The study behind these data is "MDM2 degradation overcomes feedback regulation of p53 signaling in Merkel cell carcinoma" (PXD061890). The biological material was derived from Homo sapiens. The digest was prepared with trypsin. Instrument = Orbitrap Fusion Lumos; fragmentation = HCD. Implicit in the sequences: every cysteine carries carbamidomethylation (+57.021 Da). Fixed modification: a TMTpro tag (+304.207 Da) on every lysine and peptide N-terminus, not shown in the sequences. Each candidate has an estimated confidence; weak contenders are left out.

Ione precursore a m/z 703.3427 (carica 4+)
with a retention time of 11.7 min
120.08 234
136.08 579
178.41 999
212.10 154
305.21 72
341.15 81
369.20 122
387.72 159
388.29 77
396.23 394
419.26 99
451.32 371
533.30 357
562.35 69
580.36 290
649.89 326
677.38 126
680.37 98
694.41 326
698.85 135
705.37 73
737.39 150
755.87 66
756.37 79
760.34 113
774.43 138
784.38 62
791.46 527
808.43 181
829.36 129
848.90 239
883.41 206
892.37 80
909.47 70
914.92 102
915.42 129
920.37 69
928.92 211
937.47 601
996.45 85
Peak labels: 937.47 (b6), 136.08 (immonium Y), 791.46 (y4), 396.23 (y4^2+), 451.32 (y1), 533.30 (b2), 694.41 (y3), 580.36 (y2), 848.90 (b13^2+), 120.08 (immonium F), 928.92 (b14^2+), 808.43 (b5), 387.72 (y4-NH3^2+), 212.10 (int. PN), 737.39 (b4), 774.43 (y4-NH3), 698.85 (b10^2+), 677.38 (y3-NH3), 419.26 (b1), 680.37 (b3), 341.15 (int. PNE), 756.37 (b11^2+ iso1), 305.21 (cleaved tag), 909.47 (a6), 562.35 (y2-H2O), 755.87 (b11^2+), 784.38 (b12^2+)
Best match: NNFGAEPPHQNGECYPNEK - near certain, 99%
PTMs: only the fixed ones; Chemical formula: C109[13C]14H182N30[15N]4O39S; Precursor mass error: +1.5 ppm; Share of listed intensity explained: 70%; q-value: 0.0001; Source protein: Heat shock protein 105 kDa (HSPH1, Q92598); Protein's organism: Homo sapiens; Observed mass: 2809.342 Da; Order taken from the database: P7-Q10